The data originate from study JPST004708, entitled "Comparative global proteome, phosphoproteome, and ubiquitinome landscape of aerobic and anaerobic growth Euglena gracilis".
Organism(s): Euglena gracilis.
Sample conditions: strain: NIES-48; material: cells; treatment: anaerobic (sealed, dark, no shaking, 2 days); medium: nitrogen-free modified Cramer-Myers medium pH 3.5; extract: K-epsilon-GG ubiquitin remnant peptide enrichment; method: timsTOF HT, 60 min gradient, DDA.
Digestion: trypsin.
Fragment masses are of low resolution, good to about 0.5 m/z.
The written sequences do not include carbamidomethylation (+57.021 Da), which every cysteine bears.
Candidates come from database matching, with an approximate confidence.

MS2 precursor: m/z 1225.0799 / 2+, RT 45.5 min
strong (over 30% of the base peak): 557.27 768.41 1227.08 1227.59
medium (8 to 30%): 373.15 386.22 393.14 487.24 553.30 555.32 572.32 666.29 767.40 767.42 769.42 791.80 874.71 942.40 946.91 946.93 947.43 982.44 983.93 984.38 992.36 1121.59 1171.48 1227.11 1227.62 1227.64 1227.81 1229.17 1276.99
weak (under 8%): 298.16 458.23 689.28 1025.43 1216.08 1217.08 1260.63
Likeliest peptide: VDTGIAPLPGADDEGYTM(+15.99)GLDGLR, probability 90%
Precursor mass error: -1.1 ppm; Matched intensity: 33%; Bonds covered: 5 of 23; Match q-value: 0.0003; Source protein: Fructose-bisphosphate aldolase (alp, Q42728); Protein positions: 246-269; Neutral mass: 2448.145 Da
Identified fragments: b3-H2O 298.16, b4 373.15, a5 458.23, y5-H2O 555.32, b6 557.27, b8 767.40, y18++ 947.43, y19++ 982.44, prec-H2O++ 1216.08, y11 1227.59